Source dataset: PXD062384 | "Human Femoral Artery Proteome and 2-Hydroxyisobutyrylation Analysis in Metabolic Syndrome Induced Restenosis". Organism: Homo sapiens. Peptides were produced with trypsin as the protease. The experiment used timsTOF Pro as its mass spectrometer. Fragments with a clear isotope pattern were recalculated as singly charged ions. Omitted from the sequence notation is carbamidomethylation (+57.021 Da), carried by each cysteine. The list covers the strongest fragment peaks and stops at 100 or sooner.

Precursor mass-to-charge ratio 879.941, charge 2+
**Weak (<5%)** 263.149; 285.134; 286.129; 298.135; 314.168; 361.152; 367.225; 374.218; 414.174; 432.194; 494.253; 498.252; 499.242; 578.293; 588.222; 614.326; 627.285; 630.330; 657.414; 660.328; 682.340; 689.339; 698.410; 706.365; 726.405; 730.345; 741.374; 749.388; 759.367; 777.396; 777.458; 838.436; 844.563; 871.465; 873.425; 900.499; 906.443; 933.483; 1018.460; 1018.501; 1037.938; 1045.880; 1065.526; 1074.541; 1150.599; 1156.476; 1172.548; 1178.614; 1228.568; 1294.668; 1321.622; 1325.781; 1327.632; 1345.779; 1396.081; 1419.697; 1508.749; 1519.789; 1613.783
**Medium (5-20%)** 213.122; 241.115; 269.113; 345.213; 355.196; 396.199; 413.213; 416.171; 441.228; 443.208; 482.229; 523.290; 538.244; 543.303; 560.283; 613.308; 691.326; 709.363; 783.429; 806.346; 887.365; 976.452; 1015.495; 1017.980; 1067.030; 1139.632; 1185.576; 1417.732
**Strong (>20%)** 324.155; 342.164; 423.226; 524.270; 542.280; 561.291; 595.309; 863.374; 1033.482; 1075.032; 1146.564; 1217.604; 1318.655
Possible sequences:
1) (+26)-DVTVTAIGIGDMFHEK: 90%
PTMs: an acetaldehyde adduct on the N-terminus | Calculated mass: 1757.8658 Da | Share of listed intensity explained: 68% | Bond coverage: 12 of 15 | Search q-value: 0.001 | Protein: Collagen alpha-2(VI) chain (COL6A2, P12110) | Species: Homo sapiens
Ions assigned:
413.213	y3
560.283	y4
691.326	y5
806.346	y6
863.374	y7
976.452	y8
1033.482	y9
1146.564	y10
1217.604	y11
1318.655	y12
1417.732	y13
709.363	y13^2
241.115	b2
342.164	b3
441.228	b4
542.280	b5
613.308	b6
726.405	b7
783.429	b8
324.155	b3-18
423.226	b4-18
524.270	b5-18
595.309	b6-18
213.122	a2
314.168	a3
698.410	a7
285.134	int. FH